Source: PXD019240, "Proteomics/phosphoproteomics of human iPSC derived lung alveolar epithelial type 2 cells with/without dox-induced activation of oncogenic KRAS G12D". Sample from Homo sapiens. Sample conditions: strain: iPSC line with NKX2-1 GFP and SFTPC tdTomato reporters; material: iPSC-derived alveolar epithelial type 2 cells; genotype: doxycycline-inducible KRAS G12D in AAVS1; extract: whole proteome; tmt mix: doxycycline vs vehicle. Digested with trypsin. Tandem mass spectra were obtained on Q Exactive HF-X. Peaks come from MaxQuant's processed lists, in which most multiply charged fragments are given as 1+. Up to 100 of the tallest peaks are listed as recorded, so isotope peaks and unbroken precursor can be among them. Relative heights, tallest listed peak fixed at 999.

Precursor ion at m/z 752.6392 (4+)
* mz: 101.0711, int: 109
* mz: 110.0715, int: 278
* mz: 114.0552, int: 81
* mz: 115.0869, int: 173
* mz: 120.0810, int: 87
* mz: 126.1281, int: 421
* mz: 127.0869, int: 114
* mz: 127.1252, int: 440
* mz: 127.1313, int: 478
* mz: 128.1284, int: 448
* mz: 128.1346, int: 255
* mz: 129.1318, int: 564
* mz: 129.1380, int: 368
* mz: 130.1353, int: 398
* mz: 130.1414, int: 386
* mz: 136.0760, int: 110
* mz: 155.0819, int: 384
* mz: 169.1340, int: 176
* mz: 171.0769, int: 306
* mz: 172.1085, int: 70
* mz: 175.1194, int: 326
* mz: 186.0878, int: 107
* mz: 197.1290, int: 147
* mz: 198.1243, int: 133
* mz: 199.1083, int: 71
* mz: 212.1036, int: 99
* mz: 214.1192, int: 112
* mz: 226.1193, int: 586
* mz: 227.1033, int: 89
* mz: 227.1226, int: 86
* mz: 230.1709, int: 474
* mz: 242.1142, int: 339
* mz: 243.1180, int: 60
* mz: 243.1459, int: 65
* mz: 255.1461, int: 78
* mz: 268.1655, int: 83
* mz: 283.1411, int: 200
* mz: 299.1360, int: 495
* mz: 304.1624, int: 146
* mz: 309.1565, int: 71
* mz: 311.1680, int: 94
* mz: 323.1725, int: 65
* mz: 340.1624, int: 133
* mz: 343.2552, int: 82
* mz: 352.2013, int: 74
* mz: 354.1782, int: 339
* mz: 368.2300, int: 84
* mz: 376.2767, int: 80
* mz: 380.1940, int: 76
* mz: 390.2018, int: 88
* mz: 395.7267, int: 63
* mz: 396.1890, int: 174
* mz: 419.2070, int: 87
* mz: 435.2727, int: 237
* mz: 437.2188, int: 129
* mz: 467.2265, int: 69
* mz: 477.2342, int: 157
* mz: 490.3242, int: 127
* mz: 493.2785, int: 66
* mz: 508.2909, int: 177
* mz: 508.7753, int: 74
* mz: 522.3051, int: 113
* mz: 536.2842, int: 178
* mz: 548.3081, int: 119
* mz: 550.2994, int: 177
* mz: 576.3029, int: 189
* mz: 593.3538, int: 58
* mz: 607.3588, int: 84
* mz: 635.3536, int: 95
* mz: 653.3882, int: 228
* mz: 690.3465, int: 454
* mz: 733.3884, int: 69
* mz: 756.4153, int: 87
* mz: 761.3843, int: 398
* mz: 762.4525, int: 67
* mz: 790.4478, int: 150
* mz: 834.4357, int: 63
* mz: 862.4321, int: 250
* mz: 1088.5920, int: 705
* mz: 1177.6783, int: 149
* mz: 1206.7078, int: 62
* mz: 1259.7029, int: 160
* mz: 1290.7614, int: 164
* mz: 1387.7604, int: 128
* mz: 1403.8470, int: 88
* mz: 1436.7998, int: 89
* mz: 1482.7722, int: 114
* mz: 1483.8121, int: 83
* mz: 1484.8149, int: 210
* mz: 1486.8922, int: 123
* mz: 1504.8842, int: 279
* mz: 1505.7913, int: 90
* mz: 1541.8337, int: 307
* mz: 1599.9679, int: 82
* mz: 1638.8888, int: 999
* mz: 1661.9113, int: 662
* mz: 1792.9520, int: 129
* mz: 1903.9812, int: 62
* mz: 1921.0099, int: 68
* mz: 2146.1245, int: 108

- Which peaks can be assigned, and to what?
  175.12 y(1), 435.27 y(3), 550.30 y(4), 1206.71 y(8), 1436.80 y(10), 1661.91 y(12), 1792.95 y(13), 1921.01 y(14), 2146.12 y(16), 390.20 b(1), 477.23 b(2), 576.30 b(3), 690.35 b(4), 761.38 b(5), 862.43 b(6), 1903.98 y(14)-NH3, 548.31 a(3), 733.39 a(5), 834.44 a(6), 354.18 internal PQQ, 101.07 imm. Q, 120.08 imm. F, 230.17 cleaved tag, 126.13 tag reporter, 127.13 tag reporter, 127.13 tag reporter, 128.13 tag reporter, 128.13 tag reporter, 129.13 tag reporter, 129.14 tag reporter, 130.14 tag reporter, 130.14 tag reporter

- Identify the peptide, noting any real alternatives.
  [TMT6plex]-C[Carbamidomethyl]SVNATPQQMPQTEK[TMT6plex]AVEDFLR [very high]

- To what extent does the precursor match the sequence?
  Referenced to the computed m/z of 752.6400, the error is -1.1 ppm.

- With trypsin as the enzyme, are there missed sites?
  Yes, 1: after K15.